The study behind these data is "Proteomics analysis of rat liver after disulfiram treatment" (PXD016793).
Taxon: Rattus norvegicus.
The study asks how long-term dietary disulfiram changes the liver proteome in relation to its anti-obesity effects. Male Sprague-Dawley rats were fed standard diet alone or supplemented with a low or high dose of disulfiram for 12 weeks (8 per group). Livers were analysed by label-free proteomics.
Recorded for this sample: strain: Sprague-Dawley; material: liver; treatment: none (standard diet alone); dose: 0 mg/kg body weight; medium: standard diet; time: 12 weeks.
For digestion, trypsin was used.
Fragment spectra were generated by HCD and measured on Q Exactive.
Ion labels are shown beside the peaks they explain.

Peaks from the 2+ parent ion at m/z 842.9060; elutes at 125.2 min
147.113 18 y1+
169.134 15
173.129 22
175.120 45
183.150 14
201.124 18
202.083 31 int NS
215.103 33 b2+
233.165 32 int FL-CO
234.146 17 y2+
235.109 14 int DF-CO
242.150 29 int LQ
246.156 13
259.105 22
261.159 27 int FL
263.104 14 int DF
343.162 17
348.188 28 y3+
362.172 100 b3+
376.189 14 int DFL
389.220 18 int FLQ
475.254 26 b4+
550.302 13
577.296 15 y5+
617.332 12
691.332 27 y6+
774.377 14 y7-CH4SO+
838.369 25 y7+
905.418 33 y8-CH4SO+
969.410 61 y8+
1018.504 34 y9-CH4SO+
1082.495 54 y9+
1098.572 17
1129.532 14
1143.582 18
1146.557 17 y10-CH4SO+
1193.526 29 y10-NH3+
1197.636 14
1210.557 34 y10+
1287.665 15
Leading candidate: VDFLQLMM[+15.9949]NTQNSK (prob. 0.95)
PTMs: oxidation on M8 | Theoretical neutral mass: 1683.7960 Da | Error: +0.8 ppm | Intensity explained: 73% | Cleavages seen: 11 of 13 | Neutral mass: 1683.797 Da